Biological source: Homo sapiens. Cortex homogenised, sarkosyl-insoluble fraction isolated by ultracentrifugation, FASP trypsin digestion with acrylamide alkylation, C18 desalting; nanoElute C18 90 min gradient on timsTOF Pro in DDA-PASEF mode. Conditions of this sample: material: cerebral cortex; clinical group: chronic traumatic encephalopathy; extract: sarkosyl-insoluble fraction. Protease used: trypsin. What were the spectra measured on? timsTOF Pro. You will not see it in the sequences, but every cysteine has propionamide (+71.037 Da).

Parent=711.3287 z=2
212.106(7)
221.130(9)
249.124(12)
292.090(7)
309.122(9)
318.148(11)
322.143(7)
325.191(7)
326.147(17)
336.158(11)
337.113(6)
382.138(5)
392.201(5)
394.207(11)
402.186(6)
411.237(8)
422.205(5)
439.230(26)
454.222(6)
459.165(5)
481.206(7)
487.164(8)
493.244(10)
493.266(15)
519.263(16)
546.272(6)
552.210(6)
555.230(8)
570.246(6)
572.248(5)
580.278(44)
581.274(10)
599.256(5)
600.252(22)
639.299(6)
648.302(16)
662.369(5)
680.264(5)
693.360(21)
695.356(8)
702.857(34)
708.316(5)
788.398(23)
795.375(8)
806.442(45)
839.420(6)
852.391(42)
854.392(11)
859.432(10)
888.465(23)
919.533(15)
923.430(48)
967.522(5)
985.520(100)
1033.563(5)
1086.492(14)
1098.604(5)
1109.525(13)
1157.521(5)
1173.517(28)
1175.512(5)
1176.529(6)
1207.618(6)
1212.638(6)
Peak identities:
y(4): 519.263
y(5): 648.302
y(6): 795.375
y(7): 852.391
y(8): 923.430
y(9): 1086.492
y(10): 1173.517
b(2): 249.124
b(3): 336.158
b(5): 570.246
y(7)-CH4SO: 788.398
y(8)-CH4SO: 859.432
y(10)-CH4SO: 1109.525
b(3)-H2O: 318.148
b(4)-H2O: 481.206
a(2): 221.130
int. SYA: 322.143
int. FEM(+15.99)Q: 552.210
Proposed peptide: TFSYAGFEM(+15.99)QPK
Est. probability: 99%
Other contenders: none in contention
Mods: oxidation on M9
Molecular formula: C65H92N14O20S
Mass error: +6.7 ppm
Backbone bonds with an ion: 7 of 11
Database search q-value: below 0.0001
Source protein: T-complex protein 1 subunit eta (CCT7, Q99832)
Position in protein: 219-230
Species: Homo sapiens
Order not fixed by the main ion series: T1-F2, M9-K12
Probably co-isolated: QSCNILISTMNK, charge 2, m/z 711.86; its peaks: y(4) 493.244, y(5) 580.278, y(6) 693.360, y(7) 806.442, y(8) 919.533, y(10) 1207.618